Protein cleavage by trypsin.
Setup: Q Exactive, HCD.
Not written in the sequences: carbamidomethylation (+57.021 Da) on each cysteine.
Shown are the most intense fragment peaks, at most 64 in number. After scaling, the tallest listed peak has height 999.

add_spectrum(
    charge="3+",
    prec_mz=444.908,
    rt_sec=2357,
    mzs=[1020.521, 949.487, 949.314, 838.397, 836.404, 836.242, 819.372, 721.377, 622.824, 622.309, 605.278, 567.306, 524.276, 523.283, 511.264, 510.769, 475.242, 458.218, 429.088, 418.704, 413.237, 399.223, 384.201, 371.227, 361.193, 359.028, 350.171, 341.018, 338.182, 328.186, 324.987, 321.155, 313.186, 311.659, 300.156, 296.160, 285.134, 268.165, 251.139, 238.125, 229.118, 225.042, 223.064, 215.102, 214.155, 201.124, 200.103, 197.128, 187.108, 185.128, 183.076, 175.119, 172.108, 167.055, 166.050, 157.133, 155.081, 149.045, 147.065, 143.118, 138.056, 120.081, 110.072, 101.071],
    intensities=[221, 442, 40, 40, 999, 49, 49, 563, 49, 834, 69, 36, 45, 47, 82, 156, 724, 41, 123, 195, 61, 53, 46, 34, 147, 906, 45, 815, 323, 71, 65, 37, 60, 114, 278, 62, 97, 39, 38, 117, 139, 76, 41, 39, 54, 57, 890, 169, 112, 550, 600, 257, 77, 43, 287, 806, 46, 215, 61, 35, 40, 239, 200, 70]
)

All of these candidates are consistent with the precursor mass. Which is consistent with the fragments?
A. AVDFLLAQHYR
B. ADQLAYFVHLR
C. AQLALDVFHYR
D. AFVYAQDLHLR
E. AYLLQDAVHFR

Chosen: C (AQLALDVFHYR). Matched b and y ions stand at 4 for A, 1 for B, 16 for C, 1 for D and 1 for E.

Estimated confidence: firm, 99%
Assigned peaks:
| m/z | ion |
|---|---|
| 175.119 | y1 |
| 338.182 | y2 |
| 475.242 | y3 |
| 238.125 | y3^2+ |
| 622.309 | y4 |
| 311.659 | y4^2+ |
| 721.377 | y5 |
| 361.193 | y5^2+ |
| 836.404 | y6 |
| 418.704 | y6^2+ |
| 949.487 | y7 |
| 1020.521 | y8 |
| 510.769 | y8^2+ |
| 567.306 | y9^2+ |
| 200.103 | b2 |
| 313.186 | b3 |
| 321.155 | y2-NH3 |
| 458.218 | y3-NH3 |
| 605.278 | y4-NH3 |
| 819.372 | y6-NH3 |
| 622.824 | y10-NH3^2+ |
| 183.076 | b2-NH3 |
| 296.160 | b3-NH3 |
| 172.108 | a2 |
| 157.133 | LA-CO internal |
| 185.128 | LA internal |
| 187.108 | DV-CO internal |
| 201.124 | LD-CO internal |
| 215.102 | DV internal |
| 229.118 | LD internal |
| 285.134 | FH internal |
| 300.156 | ALD internal |
| 328.186 | LDV internal |
| 384.201 | VFH internal |
| 399.223 | ALDV internal |
| 413.237 | LALD internal |
| 101.071 | immonium Q |
| 110.072 | immonium H |
| 120.081 | immonium F |